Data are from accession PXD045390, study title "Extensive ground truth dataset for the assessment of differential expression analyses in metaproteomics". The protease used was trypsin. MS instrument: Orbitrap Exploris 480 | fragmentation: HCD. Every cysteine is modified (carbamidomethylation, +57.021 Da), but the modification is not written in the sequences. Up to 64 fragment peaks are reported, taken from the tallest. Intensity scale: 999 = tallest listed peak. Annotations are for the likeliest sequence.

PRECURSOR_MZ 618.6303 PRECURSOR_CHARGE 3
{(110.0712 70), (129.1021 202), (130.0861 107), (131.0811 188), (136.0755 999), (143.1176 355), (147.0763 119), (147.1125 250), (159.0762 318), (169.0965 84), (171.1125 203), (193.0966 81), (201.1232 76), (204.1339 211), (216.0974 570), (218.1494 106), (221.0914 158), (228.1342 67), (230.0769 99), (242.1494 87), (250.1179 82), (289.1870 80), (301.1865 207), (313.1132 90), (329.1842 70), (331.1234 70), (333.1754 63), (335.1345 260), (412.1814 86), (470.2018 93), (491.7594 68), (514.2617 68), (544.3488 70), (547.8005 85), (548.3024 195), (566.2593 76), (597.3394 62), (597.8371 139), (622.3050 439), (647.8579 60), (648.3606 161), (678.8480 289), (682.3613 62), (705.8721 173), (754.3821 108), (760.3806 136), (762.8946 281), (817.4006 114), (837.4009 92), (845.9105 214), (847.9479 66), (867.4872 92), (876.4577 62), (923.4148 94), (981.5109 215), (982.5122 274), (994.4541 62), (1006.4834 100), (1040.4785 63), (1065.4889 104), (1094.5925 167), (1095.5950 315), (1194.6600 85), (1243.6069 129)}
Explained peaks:
147.1125,y1 +K
204.1339,y2 +G
333.1754,y3 +E
1243.6069,y11
622.3050,y11++
678.8480,y12++ +I
760.3806,y13++ +Y
817.4006,y14++ +N
845.9105,y15++ +G
221.0914,b2 +YG
335.1345,b3 +N
129.1021,y1-H2O
130.0861,y1-NH3
982.5122,y8-H2O
491.7594,y8-H2O++
837.4009,y15-NH3++
193.0966,a2
228.1342,internal IGG
136.0755,immonium Y
Top candidate: YGNYIGGEWREPVEGK
Match confidence: high
PTMs: none
Elemental formula: C84H120N22O26
Calculated monoisotopic mass: 1852.8744 Da
Precursor error: -2.9 ppm
Neutral mass: 1852.869 Da
Order not shown by the fragments: G6-V13
Likely also present: TGGLNDTVIDANHAALAAK (3+), giving b2 159.0762, b3 216.0974, y2 218.1494, y3 289.1870, b4 329.1842, y10 981.5109, y11 1094.5925